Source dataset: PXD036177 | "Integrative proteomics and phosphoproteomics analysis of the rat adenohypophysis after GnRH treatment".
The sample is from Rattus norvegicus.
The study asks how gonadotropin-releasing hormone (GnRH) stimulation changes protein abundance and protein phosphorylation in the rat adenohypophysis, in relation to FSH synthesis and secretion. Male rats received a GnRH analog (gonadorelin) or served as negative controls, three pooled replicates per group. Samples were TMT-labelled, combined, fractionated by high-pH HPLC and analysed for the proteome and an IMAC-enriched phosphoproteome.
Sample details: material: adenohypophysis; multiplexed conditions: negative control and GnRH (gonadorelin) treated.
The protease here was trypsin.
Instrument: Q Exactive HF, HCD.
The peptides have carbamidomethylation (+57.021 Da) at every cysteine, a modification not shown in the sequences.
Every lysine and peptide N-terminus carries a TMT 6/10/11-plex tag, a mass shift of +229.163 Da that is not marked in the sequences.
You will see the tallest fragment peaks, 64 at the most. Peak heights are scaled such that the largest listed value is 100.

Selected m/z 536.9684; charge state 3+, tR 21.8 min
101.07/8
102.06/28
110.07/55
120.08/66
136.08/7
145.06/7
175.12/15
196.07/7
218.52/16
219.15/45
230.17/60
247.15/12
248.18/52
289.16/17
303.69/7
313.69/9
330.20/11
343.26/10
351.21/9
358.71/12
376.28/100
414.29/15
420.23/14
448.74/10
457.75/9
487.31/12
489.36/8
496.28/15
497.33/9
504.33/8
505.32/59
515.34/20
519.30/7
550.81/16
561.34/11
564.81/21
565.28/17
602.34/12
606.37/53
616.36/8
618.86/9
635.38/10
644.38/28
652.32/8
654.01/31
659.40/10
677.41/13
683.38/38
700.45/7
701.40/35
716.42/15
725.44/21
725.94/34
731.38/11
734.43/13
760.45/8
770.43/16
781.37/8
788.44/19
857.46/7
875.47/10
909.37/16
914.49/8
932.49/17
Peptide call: LATEGSSGATEK, confident
PTMs: only the fixed ones | Error: +3.8 ppm | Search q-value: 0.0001 | From protein: BSD domain containing 1 (Bsdc1, A0A8I6AS17) | Protein positions: 69-80 | Protein's organism: Rattus norvegicus | Order taken from the database: none
Matched peaks:
101.07/8 = unassigned
102.06/28 = imm(E)
110.07/55 = unassigned
120.08/66 = unassigned
136.08/7 = unassigned
145.06/7 = unassigned
175.12/15 = unassigned
196.07/7 = unassigned
218.52/16 = unassigned
219.15/45 = unassigned
230.17/60 = cleaved tag
247.15/12 = unassigned
248.18/52 = unassigned
289.16/17 = unassigned
303.69/7 = y3(2+)
313.69/9 = unassigned
330.20/11 = y4-H2O(2+)
343.26/10 = b1
351.21/9 = unassigned
358.71/12 = y5-H2O(2+)
376.28/100 = y1
414.29/15 = b2
420.23/14 = unassigned
448.74/10 = unassigned
457.75/9 = unassigned
487.31/12 = y2-H2O
489.36/8 = unassigned
496.28/15 = unassigned
497.33/9 = b3-H2O
504.33/8 = unassigned
505.32/59 = y2
515.34/20 = b3
519.30/7 = unassigned
550.81/16 = unassigned
561.34/11 = unassigned
564.81/21 = unassigned
565.28/17 = unassigned
602.34/12 = unassigned
606.37/53 = y3
616.36/8 = unassigned
618.86/9 = unassigned
635.38/10 = unassigned
644.38/28 = b4
652.32/8 = unassigned
654.01/31 = unassigned
659.40/10 = y4-H2O
677.41/13 = y4
683.38/38 = unassigned
700.45/7 = unassigned
701.40/35 = b5
716.42/15 = y5-H2O
725.44/21 = unassigned
725.94/34 = unassigned
731.38/11 = unassigned
734.43/13 = y5
760.45/8 = a6
770.43/16 = b6-H2O
781.37/8 = unassigned
788.44/19 = b6
857.46/7 = b7-H2O
875.47/10 = b7
909.37/16 = unassigned
914.49/8 = b8-H2O
932.49/17 = b8